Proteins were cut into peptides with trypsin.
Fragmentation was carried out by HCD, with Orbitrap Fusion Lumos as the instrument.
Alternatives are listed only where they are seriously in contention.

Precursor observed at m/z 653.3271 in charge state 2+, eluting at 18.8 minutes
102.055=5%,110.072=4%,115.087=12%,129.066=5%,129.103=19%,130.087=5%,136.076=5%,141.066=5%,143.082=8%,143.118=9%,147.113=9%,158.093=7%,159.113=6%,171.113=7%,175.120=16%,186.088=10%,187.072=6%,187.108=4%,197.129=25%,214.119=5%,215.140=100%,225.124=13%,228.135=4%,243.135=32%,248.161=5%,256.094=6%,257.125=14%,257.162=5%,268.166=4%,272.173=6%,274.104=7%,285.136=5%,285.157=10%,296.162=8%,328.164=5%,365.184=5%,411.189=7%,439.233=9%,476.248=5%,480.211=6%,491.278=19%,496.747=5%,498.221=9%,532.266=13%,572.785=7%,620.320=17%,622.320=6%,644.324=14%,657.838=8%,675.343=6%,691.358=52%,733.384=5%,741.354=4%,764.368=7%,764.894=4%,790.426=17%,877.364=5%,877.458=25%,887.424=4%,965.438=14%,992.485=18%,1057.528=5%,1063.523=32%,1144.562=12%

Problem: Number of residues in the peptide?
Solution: The peptide is 12 residues long.

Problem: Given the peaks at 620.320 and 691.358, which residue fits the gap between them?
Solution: The spacing of 71.038 matches alanine (A), whose residue mass is 71.037.

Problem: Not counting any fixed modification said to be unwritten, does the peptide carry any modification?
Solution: No modification to report.

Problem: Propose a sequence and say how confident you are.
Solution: EIADSVAEGMKR
Probability correct: 0.99
Also possible: none close

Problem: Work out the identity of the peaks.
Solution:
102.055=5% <a1+>,110.072=4% <?>,115.087=12% <?>,129.066=5% <?>,129.103=19% <?>,130.087=5% <?>,136.076=5% <?>,141.066=5% <?>,143.082=8% <?>,143.118=9% <int(VA-CO)>,147.113=9% <?>,158.093=7% <y1-NH3+>,159.113=6% <int(SV-CO)>,171.113=7% <int(VA)>,175.120=16% <y1+>,186.088=10% <?>,187.072=6% <int(AD)>,187.108=4% <int(SV)>,197.129=25% <?>,214.119=5% <?>,215.140=100% <a2+>,225.124=13% <b2-H2O+>,228.135=4% <?>,243.135=32% <b2+>,248.161=5% <?>,256.094=6% <int(ADS-H2O)>,257.125=14% <?>,257.162=5% <?>,268.166=4% <?>,272.173=6% <?>,274.104=7% <int(ADS)>,285.136=5% <?>,285.157=10% <?>,296.162=8% <b3-H2O+>,328.164=5% <?>,365.184=5% <?>,411.189=7% <b4-H2O+>,439.233=9% <y8++>,476.248=5% <?>,480.211=6% <?>,491.278=19% <y4+>,496.747=5% <y9++>,498.221=9% <b5-H2O+>,532.266=13% <y10++>,572.785=7% <?>,620.320=17% <y5+>,622.320=6% <?>,644.324=14% <parent-H2O++>,657.838=8% <?>,675.343=6% <?>,691.358=52% <y6+>,733.384=5% <?>,741.354=4% <?>,764.368=7% <?>,764.894=4% <?>,790.426=17% <y7+>,877.364=5% <?>,877.458=25% <y8+>,887.424=4% <?>,965.438=14% <?>,992.485=18% <y9+>,1057.528=5% <?>,1063.523=32% <y10+>,1144.562=12% <?>